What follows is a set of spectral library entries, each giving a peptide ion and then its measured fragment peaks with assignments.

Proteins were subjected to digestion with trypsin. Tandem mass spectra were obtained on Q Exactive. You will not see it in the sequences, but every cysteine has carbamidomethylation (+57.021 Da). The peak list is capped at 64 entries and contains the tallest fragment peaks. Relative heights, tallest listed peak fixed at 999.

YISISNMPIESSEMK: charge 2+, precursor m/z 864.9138
120.081 58
126.055 44
129.102 156 y1-H2O
130.086 62 y1-NH3
133.043 44
134.155 32
135.528 31
136.076 999 imm Y
147.113 127 y1
157.097 36
157.134 44
169.134 124
173.092 32
173.128 224 int IS-CO
183.149 46 int PI-CO
185.165 170
197.129 52
200.139 35
201.123 165 int IS
202.082 58 int SN
202.185 36
204.501 248
204.508 210
204.513 128
204.517 92
204.521 68
211.144 57 int PI
213.160 124
217.082 37 int ES
226.119 37
240.617 32
249.160 845 a2
268.166 132
277.154 351 b2
278.153 37 y2
288.155 38 int SIS
304.331 129
315.280 38
333.122 55 int SNM
340.186 48 int PIE
346.176 311 b3-H2O
347.135 44
364.187 230 b3
371.176 44
379.159 35
427.218 48 int PIES
471.299 32
515.229 34
581.258 58 y5
710.301 70 y6
723.056 34
815.288 33
920.439 492 y8
1051.479 68 y9
1150.580 44
1165.520 69 y10
1252.550 273 y11
1271.927 34
1281.605 38
1365.637 38 y12
1366.645 50 y12 iso1
1406.980 37
1452.669 181 y13
1605.563 42
P(correct): 0.99

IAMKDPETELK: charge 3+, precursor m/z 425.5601
88.040 33 imm D
102.055 70 imm E
104.053 111 imm M
110.072 100
120.081 277
127.087 123
129.102 999 y1-H2O
130.086 138 y1-NH3
136.076 407
143.118 647
147.113 282 y1
157.134 589 a2
161.036 49
171.113 150
173.129 123
175.090 93
175.119 142
177.031 55
185.129 182 b2
185.165 72
186.124 46
199.108 36
201.123 68
204.134 132
204.609 52
204.616 45
204.620 34
215.139 48
226.119 54
227.103 48
230.078 47
233.057 78
235.144 72
244.129 43
244.166 48
248.161 53
249.160 35
251.068 428
251.121 34
260.143 43
260.197 124 y2
275.172 133
293.113 53
388.255 61
403.230 71
446.207 58 int AMKD
450.246 140
457.193 47 int PETE
490.287 51 y4
541.346 78
550.299 38
551.320 92
565.273 89
599.262 310
621.335 41
662.351 47
666.321 322
676.305 51
680.362 153
716.383 226 y6
771.425 67
813.494 51
831.410 88 y7
959.503 53 y8
P(correct): 0.99

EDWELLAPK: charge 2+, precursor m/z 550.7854
80.662 29
84.045 170 imm E-H2O
84.081 143 imm K-NH3
86.097 999 imm L/I
87.056 36
89.870 35
100.754 26
101.071 80
102.055 203 a1
104.053 31
110.072 227
120.081 715
120.083 26
127.087 27
129.066 79
129.102 377 y1-H2O
130.065 120
130.086 109 y1-NH3
132.081 79
136.076 220
147.113 268 y1
155.118 42
159.076 38
159.092 817 imm W
166.086 254
169.097 31 int AP
169.134 113
170.060 109
175.119 91
181.061 98
185.129 29 int LA
185.165 174
187.087 99
191.103 36
197.128 93
199.071 150
201.123 46
215.139 41 int EL-CO
217.082 42 a2
225.043 30
226.155 158 y2-H2O
227.066 90 b2-H2O
239.095 95
243.134 45 int EL
244.165 649 y2
245.077 44 b2
247.108 34
315.202 273 y3
316.129 141 int WE
348.658 26
385.151 85
395.135 80
413.146 116 b3-H2O
428.287 138 y4
429.212 39 int WEL
453.198 42
541.372 94 y5
542.188 50 b4-H2O
652.403 27 y6-H2O
670.413 134 y6
690.393 30
856.493 31 y7
887.409 35
925.439 30
P(correct): 0.99

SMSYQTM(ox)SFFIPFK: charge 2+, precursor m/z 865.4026
120.081 408 imm F
129.102 190 y1-H2O
129.405 54
130.086 92 y1-NH3
131.824 39
136.076 376 imm Y
142.967 36
143.082 350
147.113 248 y1
148.551 51
159.092 57
172.284 41
181.097 79
183.150 40
185.128 45
191.085 279 a2
197.128 39
201.123 86
201.153 45
204.744 497
217.134 168 int PF-CO
219.080 226 b2
219.113 62
223.108 197 int SY-CO
228.135 67
229.119 65
241.139 36
245.128 219 int PF
251.102 65 int SY
276.134 44
282.955 41
286.139 45
288.101 152 b3-H2O
294.181 158 y2
302.570 39
306.112 140 b3
321.851 46
361.245 38
391.234 999 y3
402.202 40
405.215 43
456.057 45
491.348 42
504.318 63 y4
605.279 62
717.357 41
811.943 41
846.885 46
1032.522 44 y8
1062.190 38
1081.818 42
1335.715 46
P(correct): 0.99